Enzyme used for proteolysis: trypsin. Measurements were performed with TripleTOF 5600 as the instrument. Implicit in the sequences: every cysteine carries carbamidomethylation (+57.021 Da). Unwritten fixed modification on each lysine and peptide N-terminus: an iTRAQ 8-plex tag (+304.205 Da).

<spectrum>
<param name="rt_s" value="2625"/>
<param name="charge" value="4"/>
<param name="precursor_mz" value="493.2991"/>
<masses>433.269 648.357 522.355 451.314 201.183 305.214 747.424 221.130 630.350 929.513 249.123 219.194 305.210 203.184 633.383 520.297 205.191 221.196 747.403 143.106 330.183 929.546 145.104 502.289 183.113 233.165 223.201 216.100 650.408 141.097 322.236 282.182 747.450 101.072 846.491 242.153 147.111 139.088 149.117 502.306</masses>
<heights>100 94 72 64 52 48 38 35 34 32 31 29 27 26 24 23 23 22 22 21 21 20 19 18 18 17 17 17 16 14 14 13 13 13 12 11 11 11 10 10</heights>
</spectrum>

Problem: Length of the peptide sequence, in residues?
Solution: Residues: 12.

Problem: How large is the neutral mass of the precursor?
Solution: M = (m/z − 1.00728) × 4 = 1969.167 Da.

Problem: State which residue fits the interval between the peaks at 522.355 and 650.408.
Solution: Taking the difference yields 128.053, in agreement with glutamine (Q), residue mass 128.059.

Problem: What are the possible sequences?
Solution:
- QSQVVTFILQAK (secure)

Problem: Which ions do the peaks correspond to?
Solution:
* 433.269 = b1+
* 648.357 = b3+
* 522.355 = y2+
* 451.314 = y1+
* 747.424 = b4+
* 630.350 = b3-H2O+
* 249.123 = TF internal
* 305.210 = tag ion
* 633.383 = y3-NH3+
* 520.297 = b2+
* 502.289 = b2-H2O+
* 650.408 = y3+
* 846.491 = b5+

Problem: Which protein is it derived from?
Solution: Collagen type VI alpha 3 chain (COL6A3, A0ABI7X184), residues 759 to 770.

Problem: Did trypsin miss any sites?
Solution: No, none.

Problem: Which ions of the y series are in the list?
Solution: y1, y2 and y3.

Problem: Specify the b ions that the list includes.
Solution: b1, b2, b3, b4 and b5.